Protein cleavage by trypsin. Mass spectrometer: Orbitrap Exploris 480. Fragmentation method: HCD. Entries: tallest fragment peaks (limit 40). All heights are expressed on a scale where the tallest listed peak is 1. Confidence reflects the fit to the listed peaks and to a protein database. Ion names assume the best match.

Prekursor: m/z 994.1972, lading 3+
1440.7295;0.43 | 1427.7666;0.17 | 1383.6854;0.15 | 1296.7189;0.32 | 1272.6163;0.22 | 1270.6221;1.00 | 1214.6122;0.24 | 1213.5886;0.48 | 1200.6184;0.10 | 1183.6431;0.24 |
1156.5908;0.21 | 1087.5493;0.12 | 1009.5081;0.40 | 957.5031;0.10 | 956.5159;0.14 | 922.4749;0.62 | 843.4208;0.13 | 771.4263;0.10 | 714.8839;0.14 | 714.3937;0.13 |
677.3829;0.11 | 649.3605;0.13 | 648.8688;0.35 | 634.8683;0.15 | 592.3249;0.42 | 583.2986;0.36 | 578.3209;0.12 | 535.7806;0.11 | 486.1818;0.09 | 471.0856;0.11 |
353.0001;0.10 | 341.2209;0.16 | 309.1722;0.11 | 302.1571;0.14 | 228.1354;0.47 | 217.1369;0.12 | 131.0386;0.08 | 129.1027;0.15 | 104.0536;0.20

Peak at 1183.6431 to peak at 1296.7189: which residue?
The step is 113.0758; leucine or isoleucine (L/I) has residue mass 113.0841 and matches it.

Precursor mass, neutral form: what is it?
That works out to 2979.570 Da: (m/z − 1.00728) × 3.

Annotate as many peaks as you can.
{"1270.6221": "y12+", "922.4749": "y8+", "1213.5886": "y11+", "228.1354": "b2+", "1440.7295": "y14+", "592.3249": "b11++", "1009.5081": "y9+", "583.2986": "y5+", "648.8688": "b12++", "1296.7189": "b12+", "1183.6431": "b11+", "1156.5908": "y10+", "104.0536": "imm(M)", "1427.7666": "b13+", "341.2209": "b3+", "129.1027": "y1-H2O+", "302.1571": "internal MIG", "714.3937": "b13++", "535.7806": "b10++"}

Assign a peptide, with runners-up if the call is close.
VQITAQEKGDLIMIGIGGFSPLEGFMTK
Est. probability: 0.99